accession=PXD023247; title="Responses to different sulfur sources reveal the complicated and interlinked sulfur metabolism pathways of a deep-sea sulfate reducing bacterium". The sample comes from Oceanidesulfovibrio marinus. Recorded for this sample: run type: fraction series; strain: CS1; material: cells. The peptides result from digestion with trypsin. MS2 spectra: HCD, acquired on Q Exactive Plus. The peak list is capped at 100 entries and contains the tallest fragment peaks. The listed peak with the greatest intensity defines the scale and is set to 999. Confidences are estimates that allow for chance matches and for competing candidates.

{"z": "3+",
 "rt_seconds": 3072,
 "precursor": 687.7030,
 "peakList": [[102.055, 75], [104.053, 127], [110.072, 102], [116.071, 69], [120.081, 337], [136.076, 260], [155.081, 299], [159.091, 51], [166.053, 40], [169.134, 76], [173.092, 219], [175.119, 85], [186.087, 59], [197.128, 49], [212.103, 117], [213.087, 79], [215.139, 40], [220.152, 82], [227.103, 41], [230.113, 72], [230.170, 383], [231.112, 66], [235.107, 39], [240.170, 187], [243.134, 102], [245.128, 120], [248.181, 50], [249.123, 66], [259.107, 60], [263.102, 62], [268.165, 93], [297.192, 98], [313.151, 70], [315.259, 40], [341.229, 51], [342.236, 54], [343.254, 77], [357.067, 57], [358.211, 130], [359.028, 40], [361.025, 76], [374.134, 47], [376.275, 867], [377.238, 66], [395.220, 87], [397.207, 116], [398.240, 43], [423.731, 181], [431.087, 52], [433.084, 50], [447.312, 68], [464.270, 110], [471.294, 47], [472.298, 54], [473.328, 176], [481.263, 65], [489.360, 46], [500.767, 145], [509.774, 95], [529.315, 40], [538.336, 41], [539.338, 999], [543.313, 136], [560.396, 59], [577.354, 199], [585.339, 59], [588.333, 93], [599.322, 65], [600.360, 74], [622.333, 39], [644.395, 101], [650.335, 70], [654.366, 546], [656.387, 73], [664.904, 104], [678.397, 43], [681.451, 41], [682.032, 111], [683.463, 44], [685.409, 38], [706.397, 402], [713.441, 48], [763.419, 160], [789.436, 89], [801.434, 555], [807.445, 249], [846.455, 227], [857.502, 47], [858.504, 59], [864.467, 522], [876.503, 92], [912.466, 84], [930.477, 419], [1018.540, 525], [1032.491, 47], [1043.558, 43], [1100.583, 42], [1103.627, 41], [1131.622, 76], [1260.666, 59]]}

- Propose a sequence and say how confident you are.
  (+229.16)-FSLETGPGIEFDYK(+229.16) (firm)

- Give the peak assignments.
  y1+ (376.275) | y2+ (539.338) | y3+ (654.366) | y4+ (801.434) | y5+ (930.477) | y6+ (1043.558) | y7+ (1100.583) | y8++ (599.322) | b1+ (377.238) | b2+ (464.270) | b3+ (577.354) | b4+ (706.397) | b5+ (807.445) | b6+ (864.467) | b8+ (1018.540) | b9+ (1131.622) | b10+ (1260.666) | y5-H2O+ (912.466) | b5-H2O+ (789.436) | b6-H2O+ (846.455) | a4+ (678.397) | a9+ (1103.627) | parent-NH3+++ (682.032) | internal GP (155.081) | internal GPG (212.103) | internal LE-CO (215.139) | internal FD-CO (235.107) | internal LE (243.134) | internal FD (263.102) | internal PGI (268.165) | internal TGPG (313.151) | internal PGIE (397.207) | immonium E (102.055) | immonium F (120.081) | immonium Y (136.076) | tag ion (230.170)

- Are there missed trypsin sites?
  No site was missed.

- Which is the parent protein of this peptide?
  AsmA domain-containing protein (DQK91_00745, A0A6P1ZL13), residues 195 to 208 (other genes whose proteins hold it: 1).